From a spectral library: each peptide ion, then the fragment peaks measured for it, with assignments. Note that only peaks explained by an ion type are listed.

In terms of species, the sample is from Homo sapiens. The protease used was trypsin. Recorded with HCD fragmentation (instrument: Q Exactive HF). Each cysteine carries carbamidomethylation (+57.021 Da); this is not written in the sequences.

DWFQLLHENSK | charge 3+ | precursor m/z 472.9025
101.070	67	imm. Q
102.055	80	imm. E
110.071	214	imm. H
120.081	999	imm. F
129.102	310	y1-H2O
130.086	105	y1-NH3
147.113	218	y1
159.091	231	imm. W
199.181	149	internal LL-CO
227.175	139	internal LL
274.118	758	a2
276.132	330	internal FQ
284.102	178	b2-H2O
302.113	217	b2
348.185	105	y3
389.217	122	internal FQL
476.246	87	y8-NH3++
477.235	123	y4
484.758	60	y8++
558.293	172	y9++
614.286	272	y5
727.370	169	y6
840.451	223	y7
Posterior probability: 99%

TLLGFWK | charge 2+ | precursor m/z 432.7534
120.081	225	imm. F
129.102	104	y1-H2O
130.086	36	y1-NH3
147.113	101	y1
159.092	232	imm. W
187.144	999	a2
199.181	122	internal LL-CO
215.139	148	b2
227.176	70	internal LL
315.183	30	y2-H2O
318.183	68	internal LGF
333.191	170	y2
480.263	42	y3
537.282	150	y4
650.366	309	y5
Posterior probability: 99%

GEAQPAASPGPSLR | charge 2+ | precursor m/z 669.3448
101.071	198	imm. Q
102.055	59	imm. E
159.076	76	a2
175.119	81	y1
187.071	289	b2
240.098	46	b3-H2O
240.134	45	internal PAA
258.108	140	b3
348.190	98	y7-H2O++
476.765	105	y10++
626.364	154	y6
660.327	999	prec-H2O++
713.393	85	y7
784.426	76	y8
855.463	48	y9
952.516	763	y10
Posterior probability: 99%

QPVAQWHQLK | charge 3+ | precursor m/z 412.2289
101.071	170	a1
110.072	192	imm. H
129.102	540	y1-H2O
130.086	574	y1-NH3
147.113	999	y1
159.092	330	imm. W
208.108	179	b2-H2O
209.092	275	b2-NH3
242.186	63	y2-H2O
260.197	583	y2
263.161	85	y4++
307.177	77	b3-H2O
370.244	80	y3-H2O
371.229	115	y3-NH3
378.214	90	b4-H2O
379.211	52	internal HQL
388.255	104	y3
406.223	205	prec-H2O+++
415.208	97	b7-H2O++
452.205	92	internal QWH
455.749	187	y7++
479.239	111	b8-H2O++
506.275	167	b5-H2O
525.314	283	y4
692.345	106	b6-H2O
711.392	248	y5
829.406	70	b7-H2O
910.491	64	y7
Posterior probability: 99%